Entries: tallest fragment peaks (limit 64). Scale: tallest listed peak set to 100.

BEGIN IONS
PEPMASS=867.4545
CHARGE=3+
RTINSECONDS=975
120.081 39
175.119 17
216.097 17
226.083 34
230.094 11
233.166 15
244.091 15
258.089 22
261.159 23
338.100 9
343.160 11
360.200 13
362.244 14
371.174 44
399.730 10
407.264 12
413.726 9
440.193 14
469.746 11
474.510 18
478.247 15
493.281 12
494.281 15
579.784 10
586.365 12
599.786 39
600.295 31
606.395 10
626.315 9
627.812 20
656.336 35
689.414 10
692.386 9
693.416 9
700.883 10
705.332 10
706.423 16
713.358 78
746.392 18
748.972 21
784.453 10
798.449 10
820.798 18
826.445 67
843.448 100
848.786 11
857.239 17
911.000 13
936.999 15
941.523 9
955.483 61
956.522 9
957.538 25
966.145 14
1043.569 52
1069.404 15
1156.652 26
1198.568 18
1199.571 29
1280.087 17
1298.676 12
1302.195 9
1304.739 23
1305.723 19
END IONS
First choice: (tmtpro)-GMYGIENEVFLSLPC(cam)ILNAR
Estimated confidence: almost certain, 99%
Modifications: a TMTpro tag on the N-terminus and carbamidomethylation on C15; Elemental formula: C110[13C]7H187N27[15N]2O33S2; Mass error: -1.8 ppm; Intensity explained: 56%; Bonds covered: 14 of 19; From protein: L-lactate dehydrogenase B chain (LDHB, P07195); Position in protein: 280-299; Taxon: Homo sapiens; Precursor neutral mass: 2599.342 Da; Stretches of unproven order: G1-M2, N7-E8, V9-F10, N18-A19
Ion assignments: imm F 120.081, y1+ 175.119, internal-EN-CO 216.097, internal-EN-H2O 226.083, internal-PC(cam)-CO 230.094, internal-FL-CO 233.166, internal-EN 244.091, internal-PC(cam) 258.089, internal-FL 261.159, internal-NEV 343.160, y3+ 360.200, internal-LPC(cam) 371.174, b2+ 493.281, y5+ 586.365, b3+ 656.336, b4+ 713.358, y6+ 746.392, a5+ 798.449, b5+ 826.445, y7+ 843.448, b6+ 955.483, y8+ 956.522, y9+ 1043.569, y10+ 1156.652, b8+ 1198.568

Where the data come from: The sample analysed here came from Homo sapiens. Conditions of this sample: run type: fraction series; material: spinal cord tissue; extract: high-pH reversed-phase peptide fraction; fraction: 28. The proteins were cleaved with trypsin. Fragment spectra were generated by HCD and measured on Orbitrap Astral.